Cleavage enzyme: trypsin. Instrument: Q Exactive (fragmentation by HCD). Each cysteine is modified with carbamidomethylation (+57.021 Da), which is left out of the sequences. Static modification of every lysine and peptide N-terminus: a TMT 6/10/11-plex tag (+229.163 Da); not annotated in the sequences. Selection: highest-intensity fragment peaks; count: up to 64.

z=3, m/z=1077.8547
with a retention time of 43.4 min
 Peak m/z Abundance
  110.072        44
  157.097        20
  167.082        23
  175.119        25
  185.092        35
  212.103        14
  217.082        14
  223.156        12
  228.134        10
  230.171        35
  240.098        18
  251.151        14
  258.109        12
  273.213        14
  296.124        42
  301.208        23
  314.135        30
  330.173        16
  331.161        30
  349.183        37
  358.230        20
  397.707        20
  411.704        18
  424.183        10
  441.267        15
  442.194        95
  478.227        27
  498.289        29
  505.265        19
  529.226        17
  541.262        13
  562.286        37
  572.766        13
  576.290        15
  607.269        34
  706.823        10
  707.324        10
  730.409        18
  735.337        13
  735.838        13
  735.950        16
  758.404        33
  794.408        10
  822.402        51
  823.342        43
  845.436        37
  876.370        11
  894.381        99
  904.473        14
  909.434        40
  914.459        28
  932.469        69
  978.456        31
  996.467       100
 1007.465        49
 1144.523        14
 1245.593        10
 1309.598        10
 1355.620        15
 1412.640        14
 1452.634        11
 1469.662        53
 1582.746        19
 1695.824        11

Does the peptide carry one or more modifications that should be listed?
Yes: oxidation on M3.

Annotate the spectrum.
ion	m/z
y1	175.119
y3	349.183
y4	478.227
y5	607.269
y7	823.342
y8	894.381
y9	1007.465
y10	1144.523
y10²⁺	572.766
y12	1355.620
y13	1412.640
y13²⁺	706.823
y14	1469.662
y14²⁺	735.337
y15	1582.746
y16	1695.824
b1	301.208
b2	358.230
b3	505.265
b4	562.286
b6	822.402
b7	909.434
b8	996.467
b11	1309.598
y8-H2O	876.370
y14-NH3	1452.634
b3-CH4SO	441.267
b4-CH4SO	498.289
b6-CH4SO	758.404
b7-CH4SO	845.436
b8-CH4SO	932.469
b8-H2O	978.456
b11-CH4SO	1245.593
a1	273.213
a6	794.408
internal-SP-CO	157.097
internal-SP-H2O	167.082
internal-SP	185.092
internal-PN	212.103
internal-SE	217.082
internal-HL-CO	223.156
internal-QV	228.134
internal-EQ-H2O	240.098
internal-HL	251.151
internal-EQ	258.109
internal-PSE-H2O	296.124
internal-PSE	314.135
internal-PSEQ	442.194
internal-PSEQV	541.262
imm. H	110.072
tag ion	230.171
y13²⁺ iso1	707.324
y14²⁺ iso1	735.838

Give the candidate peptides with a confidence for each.
1) AGM[Oxidation]GPYSSPSEQVLLGGPNHLASEEESSR, probability 0.99

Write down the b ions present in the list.
b1, b2, b3, b4, b6, b7, b8 and b11.

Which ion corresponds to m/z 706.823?
Peak at m/z 706.823, assigned y13²⁺: the last 13 residues (GPNHLASEEESSR), charge 2+.